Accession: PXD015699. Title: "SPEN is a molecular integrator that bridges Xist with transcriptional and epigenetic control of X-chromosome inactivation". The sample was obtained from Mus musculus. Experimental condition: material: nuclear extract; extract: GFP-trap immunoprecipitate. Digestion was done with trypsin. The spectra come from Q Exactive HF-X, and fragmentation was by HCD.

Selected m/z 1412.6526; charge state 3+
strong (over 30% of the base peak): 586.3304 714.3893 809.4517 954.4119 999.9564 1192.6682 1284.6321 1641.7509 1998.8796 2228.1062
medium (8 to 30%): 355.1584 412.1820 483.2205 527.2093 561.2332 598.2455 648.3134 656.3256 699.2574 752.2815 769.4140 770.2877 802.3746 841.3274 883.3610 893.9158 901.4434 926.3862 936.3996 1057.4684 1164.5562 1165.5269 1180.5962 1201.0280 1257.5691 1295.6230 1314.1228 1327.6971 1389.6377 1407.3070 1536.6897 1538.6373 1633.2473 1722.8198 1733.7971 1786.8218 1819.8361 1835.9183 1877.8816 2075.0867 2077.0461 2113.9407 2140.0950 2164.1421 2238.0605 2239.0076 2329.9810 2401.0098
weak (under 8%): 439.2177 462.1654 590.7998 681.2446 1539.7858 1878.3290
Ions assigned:
439.22: y(3)
809.45: y(6)
1180.60: y(9)
590.80: y(9)(2+)
1295.62: y(10)
648.31: y(10)(2+)
1786.82: y(14)
893.92: y(14)(2+)
1998.88: y(16)
999.96: y(16)(2+)
2113.94: y(17)
1057.47: y(17)(2+)
2329.98: y(19)
1165.53: y(19)(2+)
2401.01: y(20)
1201.03: y(20)(2+)
1257.57: y(21)(2+)
1314.12: y(22)(2+)
1536.69: y(27)(2+)
1641.75: y(29)(2+)
1733.80: y(31)(2+)
1819.84: y(33)(2+)
355.16: b(4)
483.22: b(5)
598.25: b(6)
770.29: b(8)
841.33: b(9)
954.41: b(10)
1164.56: b(12)
1722.82: b(18)
1835.92: b(19)
2238.06: b(23)
1633.25: y(29)-NH3(2+)
752.28: b(8)-H2O
936.40: b(10)-H2O
412.18: int. PGEQ
527.21: int. PGEQD
Call: APGEQDGDALPLGSSVDILATDDPDFTQDDQQDTRIYEK, 0.90
Modifications: none
Monoisotopic mass: 4234.9302 Da
Bond coverage: 18 of 38
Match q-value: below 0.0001
Protein: DNA replication licensing factor MCM3 (Mcm3, P25206)
Location: 509-547
Protein's organism: Mus musculus
Neutral mass: 4234.936 Da
Order not fixed by the main ion series: A1-E4, G7-D8, P11-L12, G13-D17, T21-D22, P24-D25, F26-D29, Q31-D33, T34-I36, Y37-K39